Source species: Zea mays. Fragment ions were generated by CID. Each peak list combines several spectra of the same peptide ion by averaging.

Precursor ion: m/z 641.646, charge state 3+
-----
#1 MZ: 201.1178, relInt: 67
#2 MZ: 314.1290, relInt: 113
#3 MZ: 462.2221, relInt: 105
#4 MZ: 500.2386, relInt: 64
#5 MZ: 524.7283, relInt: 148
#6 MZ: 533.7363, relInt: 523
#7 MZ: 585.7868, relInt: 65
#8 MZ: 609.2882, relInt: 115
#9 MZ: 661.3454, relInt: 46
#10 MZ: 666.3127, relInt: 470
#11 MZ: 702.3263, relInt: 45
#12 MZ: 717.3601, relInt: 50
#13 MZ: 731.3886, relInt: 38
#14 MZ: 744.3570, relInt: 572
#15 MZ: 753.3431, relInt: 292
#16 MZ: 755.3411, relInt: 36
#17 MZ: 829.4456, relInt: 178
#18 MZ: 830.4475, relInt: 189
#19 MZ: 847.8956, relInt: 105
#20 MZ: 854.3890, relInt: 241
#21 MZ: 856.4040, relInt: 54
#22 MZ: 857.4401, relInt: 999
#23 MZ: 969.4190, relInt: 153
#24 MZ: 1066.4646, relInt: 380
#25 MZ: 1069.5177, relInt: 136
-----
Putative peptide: DIDRPFIPDTSGFTGER
Estimated probability: 99%
Modifications: none; Molecular formula: C84H127N23O29; Calculated monoisotopic mass: 1921.9170 Da; Bonds covered: 10 of 16; Residues the ladder does not order: D1-I2, D3-R4, P5-F6, T14-R17
Marked peaks: 201.12 = a2, 314.13 = int PDT, 462.22 = y4, 500.24 = b4, 524.73 = y10-H2O(2+), 533.74 = y10(2+), 585.79 = b10(2+), 609.29 = y5, 666.31 = y6, 744.36 = b6, 753.34 = y7, 829.45 = a7, 830.45 = a7+i, 847.90 = y15(2+), 854.39 = y8, 857.44 = b7, 969.42 = y9, 1066.46 = y10, 1069.52 = b9